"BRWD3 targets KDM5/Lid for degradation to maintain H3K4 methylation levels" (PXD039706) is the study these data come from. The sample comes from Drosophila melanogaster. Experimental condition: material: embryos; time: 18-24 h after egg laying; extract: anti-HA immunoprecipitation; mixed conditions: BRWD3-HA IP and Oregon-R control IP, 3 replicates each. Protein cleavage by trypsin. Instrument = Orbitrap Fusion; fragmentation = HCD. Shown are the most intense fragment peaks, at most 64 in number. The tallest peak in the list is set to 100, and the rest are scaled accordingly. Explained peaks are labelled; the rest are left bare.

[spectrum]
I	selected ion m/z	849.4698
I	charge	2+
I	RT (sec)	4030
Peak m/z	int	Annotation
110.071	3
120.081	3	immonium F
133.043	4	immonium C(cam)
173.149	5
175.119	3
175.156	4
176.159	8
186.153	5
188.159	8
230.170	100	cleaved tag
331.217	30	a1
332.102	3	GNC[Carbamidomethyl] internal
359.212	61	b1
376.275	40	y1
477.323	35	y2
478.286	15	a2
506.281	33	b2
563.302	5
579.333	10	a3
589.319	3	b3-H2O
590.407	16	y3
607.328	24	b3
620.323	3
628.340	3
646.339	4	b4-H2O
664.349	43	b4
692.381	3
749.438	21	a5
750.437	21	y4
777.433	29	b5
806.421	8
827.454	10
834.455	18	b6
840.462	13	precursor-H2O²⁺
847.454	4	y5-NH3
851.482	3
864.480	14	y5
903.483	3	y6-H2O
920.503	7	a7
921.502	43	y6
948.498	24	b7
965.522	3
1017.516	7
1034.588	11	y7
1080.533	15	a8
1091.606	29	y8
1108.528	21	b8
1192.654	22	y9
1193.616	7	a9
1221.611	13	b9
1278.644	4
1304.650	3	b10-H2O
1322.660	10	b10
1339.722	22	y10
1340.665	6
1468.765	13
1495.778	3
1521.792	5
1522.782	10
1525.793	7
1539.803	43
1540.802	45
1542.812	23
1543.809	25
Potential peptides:
#1 [TMT6plex]-EFTGLGNC[Carbamidomethyl]LTK[TMT6plex] (0.99)
Monoisotopic mass: 1696.9224 Da
Precursor mass error: +1.6 ppm
Source protein: ADP,ATP carrier protein (sesB, Q26365)
Organism: Drosophila melanogaster